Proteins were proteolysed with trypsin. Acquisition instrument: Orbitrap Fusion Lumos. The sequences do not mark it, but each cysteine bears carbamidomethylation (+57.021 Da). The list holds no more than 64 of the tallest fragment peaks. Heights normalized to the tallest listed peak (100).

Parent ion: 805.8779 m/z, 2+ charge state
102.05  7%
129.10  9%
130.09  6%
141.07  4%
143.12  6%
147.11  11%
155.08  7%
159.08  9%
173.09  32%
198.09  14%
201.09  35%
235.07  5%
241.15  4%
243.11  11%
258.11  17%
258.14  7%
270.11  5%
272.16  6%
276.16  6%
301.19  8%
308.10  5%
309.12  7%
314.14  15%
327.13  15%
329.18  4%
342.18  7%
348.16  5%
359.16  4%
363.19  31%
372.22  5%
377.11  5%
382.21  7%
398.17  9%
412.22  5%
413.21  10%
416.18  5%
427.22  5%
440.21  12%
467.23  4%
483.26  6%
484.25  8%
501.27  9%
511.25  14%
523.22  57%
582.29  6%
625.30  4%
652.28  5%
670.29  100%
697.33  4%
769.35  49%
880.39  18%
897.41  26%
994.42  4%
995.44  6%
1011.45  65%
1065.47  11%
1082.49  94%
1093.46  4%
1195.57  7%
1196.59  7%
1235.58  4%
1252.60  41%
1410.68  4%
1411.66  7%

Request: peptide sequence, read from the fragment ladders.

The precursor ion (m/z 805.8779, charge 2+) has a neutral mass of 1609.741 Da.

y ions read from the C-terminal end; the starting point is water plus a proton (19.018):
y1 147.11: +128.09 = K
y2 276.16: +129.05 = E
y3 363.19: +87.03 = S
y4 523.22: +160.03 = C(+57.02)
y5 670.29: +147.07 = F
y6 769.35: +99.06 = V
y7 897.41: +128.06 = Q
y8 1011.45: +114.04 = N
y9 1082.49: +71.04 = A
y10 1195.57: +113.08 = L/I
y11 1252.60: +57.03 = G
How far from the last y ion to MH+? 358.15 = an open gap

b ions read from the N-terminal end; the starting point is a proton (1.007):
b2 201.09: +200.08 = maybe A + E; order not shown
b3 258.11: +57.02 = G
b4 359.16: +101.05 = T
b5 416.18: +57.02 = G

So far the sequence reads [gap 200.08]GTGLANQVFCSEK, with masses in place of the unread parts. L = Leu or Ile.

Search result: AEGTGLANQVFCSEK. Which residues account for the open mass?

Gap 200.08 -> AE (200.080)
Peptide mass: 1609.741 Da (calculated).

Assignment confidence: 99%
Annotation:
mz,ion
102.05,imm. E
129.10,y1-H2O
130.09,y1-NH3
141.07,GT-H2O internal
147.11,y1
159.08,GT internal
173.09,a2
201.09,b2
243.11,NQ internal
258.11,b3
258.14,y2-H2O
272.16,TGL internal
276.16,y2
308.10,FC internal
329.18,GTGL internal
342.18,NQV internal
359.16,b4
363.19,y3
377.11,CSE internal
398.17,b5-H2O
413.21,ANQV internal
416.18,b5
511.25,b6-H2O
523.22,y4
582.29,b7-H2O
670.29,y5
769.35,y6
880.39,y7-NH3
897.41,y7
1011.45,y8
1065.47,y9-NH3
1082.49,y9
1195.57,y10
1235.58,y11-NH3
1252.60,y11